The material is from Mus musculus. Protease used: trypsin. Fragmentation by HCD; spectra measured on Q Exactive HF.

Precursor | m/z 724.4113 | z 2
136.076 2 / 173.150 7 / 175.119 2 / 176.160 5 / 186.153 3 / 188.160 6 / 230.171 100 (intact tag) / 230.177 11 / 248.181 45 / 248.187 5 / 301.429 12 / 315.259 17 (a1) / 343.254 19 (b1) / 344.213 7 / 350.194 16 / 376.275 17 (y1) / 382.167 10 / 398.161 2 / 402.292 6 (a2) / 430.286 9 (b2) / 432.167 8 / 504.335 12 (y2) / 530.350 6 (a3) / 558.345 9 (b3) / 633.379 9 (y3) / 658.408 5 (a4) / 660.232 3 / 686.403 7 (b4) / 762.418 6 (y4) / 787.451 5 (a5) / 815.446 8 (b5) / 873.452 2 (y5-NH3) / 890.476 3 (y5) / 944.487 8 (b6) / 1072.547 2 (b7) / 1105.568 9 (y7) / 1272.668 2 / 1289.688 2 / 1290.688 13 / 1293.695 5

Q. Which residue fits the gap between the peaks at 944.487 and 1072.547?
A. gap=128.060; residue=glutamine (Q); residue mass=128.059

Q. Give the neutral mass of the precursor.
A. 1446.808 Da, obtained as 2 × (m/z − 1.00728).

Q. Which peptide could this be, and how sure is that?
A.
1. [TMT6plex]-LSQQEEQK[TMT6plex] (99%)

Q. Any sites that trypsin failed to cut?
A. Missed sites: 0.

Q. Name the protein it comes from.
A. Lysine-specific demethylase PHF2 (Phf2, Q9WTU0), residues 935 to 942.

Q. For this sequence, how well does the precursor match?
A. Theoretical m/z = 724.4115, thus error = -0.2 ppm.